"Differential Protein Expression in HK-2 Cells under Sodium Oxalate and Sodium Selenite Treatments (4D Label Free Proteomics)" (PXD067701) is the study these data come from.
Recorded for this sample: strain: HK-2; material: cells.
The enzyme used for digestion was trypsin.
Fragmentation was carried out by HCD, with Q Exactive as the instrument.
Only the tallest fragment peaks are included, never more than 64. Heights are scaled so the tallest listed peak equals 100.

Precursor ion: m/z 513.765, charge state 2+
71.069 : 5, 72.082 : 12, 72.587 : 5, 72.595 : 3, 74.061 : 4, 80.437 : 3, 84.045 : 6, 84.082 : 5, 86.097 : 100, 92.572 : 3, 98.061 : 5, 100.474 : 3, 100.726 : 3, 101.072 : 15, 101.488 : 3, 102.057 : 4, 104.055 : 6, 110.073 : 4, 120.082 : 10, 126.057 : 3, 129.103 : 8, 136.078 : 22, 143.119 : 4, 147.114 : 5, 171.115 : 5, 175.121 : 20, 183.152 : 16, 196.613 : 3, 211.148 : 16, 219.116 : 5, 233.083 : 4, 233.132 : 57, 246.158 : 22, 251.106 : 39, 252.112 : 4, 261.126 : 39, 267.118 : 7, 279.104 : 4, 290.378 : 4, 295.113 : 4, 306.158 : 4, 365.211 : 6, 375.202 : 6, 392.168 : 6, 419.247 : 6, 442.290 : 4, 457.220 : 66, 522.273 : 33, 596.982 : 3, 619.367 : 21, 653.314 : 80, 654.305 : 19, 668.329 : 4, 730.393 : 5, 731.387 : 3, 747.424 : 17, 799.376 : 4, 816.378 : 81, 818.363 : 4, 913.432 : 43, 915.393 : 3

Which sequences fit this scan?
IPYMFEAR
Probability: 0.99

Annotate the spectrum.
84.045 = imm. E-H2O, 86.097 = imm. L/I, 102.057 = imm. E, 104.055 = imm. M, 120.082 = imm. F, 136.078 = imm. Y, 175.121 = y1, 183.152 = a2, 211.148 = b2, 233.132 = internal PY-CO, 246.158 = y2, 261.126 = internal PY, 267.118 = internal YM-CO, 295.113 = internal YM, 375.202 = y3, 392.168 = internal PYM, 457.220 = y7++, 522.273 = y4, 653.314 = y5, 816.378 = y6, 913.432 = y7

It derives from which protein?
Staphylococcal nuclease domain-containing protein 1 (SND1, Q7KZF4), residues 396 to 403.

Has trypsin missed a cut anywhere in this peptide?
None present.

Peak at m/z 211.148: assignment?
Ion: b2. m/z: 211.148. Corresponds to the first 2 residues (IP), charge 1+.

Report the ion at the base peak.
That's imm. L/I at m/z 86.097, in other words the immonium ion of leucine or isoleucine.